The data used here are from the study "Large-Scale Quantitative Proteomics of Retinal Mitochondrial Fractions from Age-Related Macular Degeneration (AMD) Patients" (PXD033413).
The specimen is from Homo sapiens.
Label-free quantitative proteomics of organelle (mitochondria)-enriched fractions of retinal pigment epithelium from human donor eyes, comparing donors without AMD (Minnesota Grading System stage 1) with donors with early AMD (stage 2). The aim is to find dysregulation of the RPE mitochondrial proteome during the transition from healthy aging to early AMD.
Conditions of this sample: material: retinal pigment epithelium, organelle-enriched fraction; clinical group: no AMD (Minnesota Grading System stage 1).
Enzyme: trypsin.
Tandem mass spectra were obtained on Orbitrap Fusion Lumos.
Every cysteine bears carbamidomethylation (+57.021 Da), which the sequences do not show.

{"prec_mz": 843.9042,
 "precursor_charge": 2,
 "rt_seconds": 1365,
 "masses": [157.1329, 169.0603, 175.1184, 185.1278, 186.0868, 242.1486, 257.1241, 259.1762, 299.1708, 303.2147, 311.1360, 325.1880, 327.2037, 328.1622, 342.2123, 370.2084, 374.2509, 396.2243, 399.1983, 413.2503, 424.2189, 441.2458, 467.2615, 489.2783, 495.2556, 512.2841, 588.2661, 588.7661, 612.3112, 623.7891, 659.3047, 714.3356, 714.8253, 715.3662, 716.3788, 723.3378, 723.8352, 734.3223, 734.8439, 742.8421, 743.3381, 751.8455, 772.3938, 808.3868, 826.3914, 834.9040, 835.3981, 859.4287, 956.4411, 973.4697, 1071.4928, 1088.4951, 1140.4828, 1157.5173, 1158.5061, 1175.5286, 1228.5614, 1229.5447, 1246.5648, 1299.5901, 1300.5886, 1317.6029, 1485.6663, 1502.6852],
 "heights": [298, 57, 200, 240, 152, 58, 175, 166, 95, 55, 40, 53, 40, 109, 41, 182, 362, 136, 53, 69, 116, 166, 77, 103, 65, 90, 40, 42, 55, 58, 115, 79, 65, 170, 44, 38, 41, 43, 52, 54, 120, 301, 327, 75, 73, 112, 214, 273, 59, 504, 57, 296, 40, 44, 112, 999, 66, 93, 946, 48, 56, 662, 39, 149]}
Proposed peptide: ALGQAASDNSGPEDAKR
Estimated probability: 0.99
PTMs: none
Elemental formula: C67H111N23O28
Theoretical neutral mass: 1685.7969 Da
Mass error: -1.8 ppm
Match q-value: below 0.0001
Measured neutral mass: 1685.794 Da
Residues whose order the peaks leave open: P12-E13
Interpreted peaks:
m/z 157.1329: a2
m/z 175.1184: y1
m/z 185.1278: b2
m/z 186.0868: int. GQ
m/z 242.1486: b3
m/z 257.1241: int. GQA
m/z 299.1708: int. LGQ
m/z 303.2147: y2
m/z 328.1622: int. GQAA
m/z 342.2123: a4
m/z 370.2084: b4
m/z 374.2509: y3
m/z 413.2503: a5
m/z 424.2189: b5-NH3
m/z 441.2458: b5
m/z 489.2783: y4
m/z 495.2556: b6-NH3
m/z 512.2841: b6
m/z 588.2661: y11++
m/z 588.7661: y11++ iso1
m/z 623.7891: y12++
m/z 659.3047: y13++
m/z 714.3356: b8
m/z 714.8253: y14-NH3++
m/z 715.3662: y6
m/z 723.3378: y14++
m/z 723.8352: y14++ iso1
m/z 742.8421: y15-H2O++
m/z 743.3381: y15-NH3++
m/z 751.8455: y15++
m/z 772.3938: y7
m/z 808.3868: y16++
m/z 834.9040: precursor-H2O++
m/z 835.3981: precursor-NH3++
m/z 859.4287: y8
m/z 956.4411: y9-NH3
m/z 973.4697: y9
m/z 1088.4951: y10
m/z 1157.5173: y11-H2O
m/z 1158.5061: y11-NH3
m/z 1175.5286: y11
m/z 1228.5614: y12-H2O
m/z 1229.5447: y12-NH3
m/z 1246.5648: y12
m/z 1299.5901: y13-H2O
m/z 1300.5886: y13-H2O iso1
m/z 1317.6029: y13
m/z 1485.6663: y15-NH3
m/z 1502.6852: y15